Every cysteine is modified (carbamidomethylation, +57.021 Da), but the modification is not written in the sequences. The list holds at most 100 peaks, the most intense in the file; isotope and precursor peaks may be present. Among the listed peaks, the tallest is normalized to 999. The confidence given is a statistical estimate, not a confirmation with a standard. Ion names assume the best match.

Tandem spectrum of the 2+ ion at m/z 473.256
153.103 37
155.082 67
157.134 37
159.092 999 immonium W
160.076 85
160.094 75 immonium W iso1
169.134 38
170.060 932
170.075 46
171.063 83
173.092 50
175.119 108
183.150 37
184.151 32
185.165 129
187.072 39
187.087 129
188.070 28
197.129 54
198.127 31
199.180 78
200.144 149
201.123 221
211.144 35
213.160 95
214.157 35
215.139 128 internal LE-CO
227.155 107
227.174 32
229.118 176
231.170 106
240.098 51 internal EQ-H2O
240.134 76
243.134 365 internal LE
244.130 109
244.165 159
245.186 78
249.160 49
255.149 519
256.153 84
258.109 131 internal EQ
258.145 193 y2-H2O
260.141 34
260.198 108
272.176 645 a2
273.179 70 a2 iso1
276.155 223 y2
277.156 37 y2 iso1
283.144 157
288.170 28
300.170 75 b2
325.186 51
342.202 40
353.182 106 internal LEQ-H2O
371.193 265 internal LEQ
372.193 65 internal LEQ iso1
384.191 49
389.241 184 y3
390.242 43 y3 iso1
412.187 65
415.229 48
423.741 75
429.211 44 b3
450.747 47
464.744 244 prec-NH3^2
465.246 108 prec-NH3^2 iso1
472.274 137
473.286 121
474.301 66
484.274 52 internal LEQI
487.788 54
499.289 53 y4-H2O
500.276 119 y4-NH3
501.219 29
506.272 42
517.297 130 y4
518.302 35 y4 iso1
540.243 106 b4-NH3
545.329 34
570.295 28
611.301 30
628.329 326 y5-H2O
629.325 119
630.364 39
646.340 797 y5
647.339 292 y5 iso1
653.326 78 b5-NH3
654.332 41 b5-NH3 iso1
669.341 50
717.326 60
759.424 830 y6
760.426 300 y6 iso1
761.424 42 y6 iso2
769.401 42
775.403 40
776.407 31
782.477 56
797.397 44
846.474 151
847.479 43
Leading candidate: WLEQIEK - 0.99
PTMs: none
Calculated mass: 944.4967 Da
Share of listed intensity explained: 55%
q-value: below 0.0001
Protein's organism: Aquifex aeolicus
Precursor neutral mass: 944.497 Da

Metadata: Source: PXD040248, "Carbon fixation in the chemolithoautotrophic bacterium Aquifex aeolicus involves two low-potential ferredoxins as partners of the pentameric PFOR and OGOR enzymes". Biological source: Aquifex aeolicus. Sample details: strain: VF5; material: cells; medium: SME mineral medium with thiosulfate under H2/CO2; time: late exponential phase; extract: total protein extract (5% SDS), S-Trap digestion. Cleaved with trypsin. Which instrument and fragmentation? Q Exactive and HCD.